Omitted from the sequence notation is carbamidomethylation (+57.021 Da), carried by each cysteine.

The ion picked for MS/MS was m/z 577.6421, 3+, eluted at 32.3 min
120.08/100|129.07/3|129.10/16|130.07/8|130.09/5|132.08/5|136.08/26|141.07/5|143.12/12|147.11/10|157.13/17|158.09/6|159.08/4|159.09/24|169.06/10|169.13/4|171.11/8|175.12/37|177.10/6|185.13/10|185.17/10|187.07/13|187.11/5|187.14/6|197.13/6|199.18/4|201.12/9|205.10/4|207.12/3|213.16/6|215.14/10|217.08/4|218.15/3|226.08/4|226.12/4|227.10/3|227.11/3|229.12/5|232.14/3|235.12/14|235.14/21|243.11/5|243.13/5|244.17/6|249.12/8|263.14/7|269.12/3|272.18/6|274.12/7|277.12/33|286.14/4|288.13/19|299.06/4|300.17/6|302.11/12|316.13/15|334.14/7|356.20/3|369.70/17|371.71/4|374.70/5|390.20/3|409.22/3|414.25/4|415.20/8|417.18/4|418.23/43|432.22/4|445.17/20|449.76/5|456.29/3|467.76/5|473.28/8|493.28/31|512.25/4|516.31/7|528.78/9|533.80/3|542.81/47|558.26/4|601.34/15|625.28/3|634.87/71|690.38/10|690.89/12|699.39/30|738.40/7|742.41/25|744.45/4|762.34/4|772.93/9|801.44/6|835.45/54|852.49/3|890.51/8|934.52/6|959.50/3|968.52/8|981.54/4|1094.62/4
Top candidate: EGFELAVSRPEVIER 99%
Elemental formula: C76H123N21O25 | Mass error: +2.6 ppm | Matched intensity: 57% | Bonds covered: 10 of 14 | Protein match: Large ribosomal subunit assembly factor BipA (bipA, B6EGQ8) | Organism: Aliivibrio salmonicida
What each peak is: imm F = 120.08; y11++ = 634.87; y9++ = 542.81; y1 = 175.12; internal FE = 277.12; y8++ = 493.28; y12++ = 699.39; y6 = 742.41; b4-H2O = 445.17; internal LA-CO = 157.13; b3-H2O = 316.13; b2 = 187.07; internal AV-CO = 143.12; y12-H2O++ M+1 = 690.89; y12-H2O++ = 690.38; b2-H2O = 169.06; internal VI-CO = 185.17; internal EL-CO = 215.14; internal LA = 185.13; y13++ = 772.93; internal EV-CO = 201.12; y8-NH3 = 968.52; internal AV = 171.11; internal FE-CO = 249.12; y4 = 516.31; b3 = 334.14; internal GF-CO = 177.10; y14++ = 801.44; internal VI = 213.16; y1-NH3 = 158.09; internal EL = 243.13; internal EV = 229.12; internal VS = 187.11; y7++ = 449.76; b5-H2O = 558.26; a2 = 159.08; internal GF = 205.10; internal AVSR = 414.25; y6++ = 371.71; internal PE = 227.10; internal FEL = 390.20; y9-H2O++ = 533.80

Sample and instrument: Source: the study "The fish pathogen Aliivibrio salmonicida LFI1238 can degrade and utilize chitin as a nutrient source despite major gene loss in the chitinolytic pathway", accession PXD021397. Material from Aliivibrio salmonicida LFI1238 was analysed. The proteins underwent trypsin digestion. MS/MS on Q Exactive, fragmentation by HCD.